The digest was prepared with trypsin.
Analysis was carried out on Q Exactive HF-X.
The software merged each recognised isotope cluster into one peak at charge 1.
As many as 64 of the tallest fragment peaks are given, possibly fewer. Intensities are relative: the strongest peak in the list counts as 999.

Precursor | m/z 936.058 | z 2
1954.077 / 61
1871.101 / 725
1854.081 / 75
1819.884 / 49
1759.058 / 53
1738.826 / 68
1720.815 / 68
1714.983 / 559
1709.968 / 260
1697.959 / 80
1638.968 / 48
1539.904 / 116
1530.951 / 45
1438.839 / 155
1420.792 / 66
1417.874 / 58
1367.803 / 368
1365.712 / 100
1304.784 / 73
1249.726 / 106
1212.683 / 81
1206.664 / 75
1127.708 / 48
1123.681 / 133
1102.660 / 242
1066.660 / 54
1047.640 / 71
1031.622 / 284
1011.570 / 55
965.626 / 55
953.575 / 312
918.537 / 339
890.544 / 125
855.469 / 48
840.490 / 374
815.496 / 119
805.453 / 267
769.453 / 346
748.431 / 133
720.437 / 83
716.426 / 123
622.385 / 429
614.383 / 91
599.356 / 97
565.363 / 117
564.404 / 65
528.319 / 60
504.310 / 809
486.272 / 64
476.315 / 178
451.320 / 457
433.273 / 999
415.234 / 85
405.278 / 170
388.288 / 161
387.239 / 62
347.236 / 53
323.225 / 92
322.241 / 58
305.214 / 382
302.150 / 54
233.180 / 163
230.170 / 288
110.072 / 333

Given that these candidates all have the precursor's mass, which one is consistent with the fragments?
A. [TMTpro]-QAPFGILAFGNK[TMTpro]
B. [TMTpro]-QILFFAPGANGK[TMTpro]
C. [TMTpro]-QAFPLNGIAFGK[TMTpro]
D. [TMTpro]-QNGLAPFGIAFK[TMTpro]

A, peptide [TMTpro]-QAPFGILAFGNK[TMTpro].

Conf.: very strong, 99%
Peak labels: {"451.320": "y1", "565.363": "y2", "622.385": "y3", "769.453": "y4", "840.490": "y5", "953.575": "y6", "1066.660": "y7", "1123.681": "y8", "1367.803": "y10", "1438.839": "y11", "433.273": "b1", "504.310": "b2", "748.431": "b4", "805.453": "b5", "918.537": "b6", "1031.622": "b7", "1102.660": "b8", "1249.726": "b9", "1420.792": "b11", "405.278": "a1", "476.315": "a2", "720.437": "a4", "890.544": "a6", "1871.101": "precursor", "302.150": "int(PFG)", "415.234": "int(PFGI)", "528.319": "int(PFGIL)", "599.356": "int(PFGILA)", "305.214": "cleaved tag"}